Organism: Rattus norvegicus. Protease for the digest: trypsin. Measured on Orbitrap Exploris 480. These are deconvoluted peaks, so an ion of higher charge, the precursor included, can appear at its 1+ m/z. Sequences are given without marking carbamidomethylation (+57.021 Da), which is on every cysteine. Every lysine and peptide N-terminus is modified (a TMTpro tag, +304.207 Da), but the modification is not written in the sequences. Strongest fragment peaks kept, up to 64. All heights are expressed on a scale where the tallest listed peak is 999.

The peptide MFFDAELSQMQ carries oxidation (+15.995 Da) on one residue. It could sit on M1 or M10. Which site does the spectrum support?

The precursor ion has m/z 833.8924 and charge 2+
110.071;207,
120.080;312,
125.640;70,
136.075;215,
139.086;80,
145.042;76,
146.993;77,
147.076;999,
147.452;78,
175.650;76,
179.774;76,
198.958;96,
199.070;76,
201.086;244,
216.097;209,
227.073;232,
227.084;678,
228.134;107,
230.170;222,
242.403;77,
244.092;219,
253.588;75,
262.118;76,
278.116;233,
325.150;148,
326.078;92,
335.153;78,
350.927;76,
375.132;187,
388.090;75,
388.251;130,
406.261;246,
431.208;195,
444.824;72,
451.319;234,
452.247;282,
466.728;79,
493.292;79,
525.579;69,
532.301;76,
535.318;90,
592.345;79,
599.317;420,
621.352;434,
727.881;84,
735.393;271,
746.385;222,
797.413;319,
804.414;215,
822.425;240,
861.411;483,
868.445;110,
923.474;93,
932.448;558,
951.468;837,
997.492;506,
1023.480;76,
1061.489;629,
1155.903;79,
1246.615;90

Site assignment: M1 (M[Oxidation]FFDAELSQMQ). The signal assigned to b(4) at 861.411, b(5) at 932.448 and b(6) at 1061.489 is compatible with M1 and not with M10.

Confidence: 99%
Peak identities:
mz,ion
120.08,immonium F
147.08,y(1)
278.12,y(2)
452.25,b(1)
535.32,b(2)-CH4SO
599.32,b(2)
746.39,b(3)
797.41,b(4)-CH4SO
861.41,b(4)
868.45,b(5)-CH4SO
932.45,b(5)
997.49,b(6)-CH4SO
1061.49,b(6)